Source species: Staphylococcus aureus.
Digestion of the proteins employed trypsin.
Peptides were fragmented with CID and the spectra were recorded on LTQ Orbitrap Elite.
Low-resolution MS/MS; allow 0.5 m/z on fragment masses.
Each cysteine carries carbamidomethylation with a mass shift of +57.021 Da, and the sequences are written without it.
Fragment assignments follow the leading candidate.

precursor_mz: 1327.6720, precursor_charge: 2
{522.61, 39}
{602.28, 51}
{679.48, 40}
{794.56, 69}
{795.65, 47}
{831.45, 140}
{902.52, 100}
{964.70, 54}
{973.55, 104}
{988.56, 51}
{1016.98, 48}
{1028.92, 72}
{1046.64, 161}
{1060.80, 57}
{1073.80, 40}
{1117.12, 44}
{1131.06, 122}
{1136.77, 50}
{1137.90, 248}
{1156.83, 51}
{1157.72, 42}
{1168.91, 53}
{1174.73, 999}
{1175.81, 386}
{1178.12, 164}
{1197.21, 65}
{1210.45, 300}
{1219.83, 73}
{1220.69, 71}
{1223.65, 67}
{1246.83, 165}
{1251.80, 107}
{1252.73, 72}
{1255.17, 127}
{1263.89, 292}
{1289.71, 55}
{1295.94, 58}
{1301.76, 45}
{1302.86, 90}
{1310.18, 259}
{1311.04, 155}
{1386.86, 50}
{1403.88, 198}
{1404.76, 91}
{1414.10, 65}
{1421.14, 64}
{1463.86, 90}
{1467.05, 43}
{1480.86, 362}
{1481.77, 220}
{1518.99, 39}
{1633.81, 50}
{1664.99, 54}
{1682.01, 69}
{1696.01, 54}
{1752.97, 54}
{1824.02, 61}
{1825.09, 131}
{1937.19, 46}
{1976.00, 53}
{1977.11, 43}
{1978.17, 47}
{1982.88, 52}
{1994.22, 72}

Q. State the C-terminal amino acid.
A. It is lysine (K).

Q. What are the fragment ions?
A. 679.48 = y6, 964.70 = y8, 1174.73 = y10, 1289.71 = y11, 1403.88 = y12, 1518.99 = y13, 1682.01 = y14, 1752.97 = y15, 1824.02 = y16, 1937.19 = y17, 1994.22 = y18, 831.45 = b7, 902.52 = b8, 973.55 = b9, 1136.77 = b10, 1251.80 = b11, 1480.86 = b13, 1976.00 = b17, 1137.90 = b20 2+, 1060.80 = y9-NH3, 1156.83 = y10-H2O, 1386.86 = y12-NH3, 1664.99 = y14-NH3, 1210.45 = b21-H2O 2+, 1223.65 = a11, 1175.81 = y10 isotope, 1252.73 = b11 isotope, 1404.76 = y12 isotope, 1481.77 = b13 isotope

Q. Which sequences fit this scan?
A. YHNVFGIAAYDNDPLREGIKYAK, firm, 99%

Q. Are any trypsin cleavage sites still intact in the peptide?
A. Yes; the enzyme missed 2, after R16 and K20.

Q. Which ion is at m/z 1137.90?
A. The signal at m/z 1137.90 is annotated b20 2+: the first 20 residues (YHNVFGIAAYDNDPLREGIK), charge 2+.

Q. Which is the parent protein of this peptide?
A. Bifunctional autolysin (atl, P0C5Z8), residues 1154 to 1176 (not unique: other genes encoding it, 17).

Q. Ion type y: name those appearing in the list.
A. y6, y8, y10, y11, y12, y13, y14, y15, y16, y17 and y18.